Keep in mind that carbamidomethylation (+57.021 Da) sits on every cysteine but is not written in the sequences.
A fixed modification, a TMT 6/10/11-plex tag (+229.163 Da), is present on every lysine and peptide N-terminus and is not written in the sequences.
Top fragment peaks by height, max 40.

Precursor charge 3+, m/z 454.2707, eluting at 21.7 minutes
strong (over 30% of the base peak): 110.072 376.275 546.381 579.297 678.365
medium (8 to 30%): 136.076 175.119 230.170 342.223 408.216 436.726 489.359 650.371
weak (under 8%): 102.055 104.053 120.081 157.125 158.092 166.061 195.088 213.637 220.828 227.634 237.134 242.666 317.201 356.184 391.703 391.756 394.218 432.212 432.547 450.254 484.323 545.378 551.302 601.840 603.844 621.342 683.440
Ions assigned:
mz,ion
376.275,y1 +K
489.359,y2 +I
546.381,y3 +G
683.440,y4 +H
342.223,y4 2+
391.756,y5 2+ +V
450.254,b2 +GY
579.297,b3 +E
678.365,b4 +V
408.216,b5 2+ +H
436.726,b6 2+ +G
551.302,a3
650.371,a4
195.088,int. HG
237.134,int. VH
102.055,Imm-E
110.072,Imm-H
136.076,Imm-Y
230.170,cleaved tag
Leading candidate: GYEVHGIK, moderate, 80%; alternatively GYEVHGLK, very low, 20%
These differ only by I and L, which have the same mass.

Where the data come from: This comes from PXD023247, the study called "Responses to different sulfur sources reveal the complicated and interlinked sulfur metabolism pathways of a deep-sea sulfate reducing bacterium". Organism: Oceanidesulfovibrio marinus. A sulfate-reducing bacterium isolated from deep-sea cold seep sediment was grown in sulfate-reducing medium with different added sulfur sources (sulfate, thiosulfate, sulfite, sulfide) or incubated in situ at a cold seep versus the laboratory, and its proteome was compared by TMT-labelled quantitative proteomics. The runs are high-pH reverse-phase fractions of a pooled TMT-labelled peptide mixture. Conditions of this sample: run type: fraction series; strain: CS1; material: cells. The peptides come from proteins digested with trypsin. Spectra were acquired by HCD fragmentation; the instrument was Q Exactive Plus.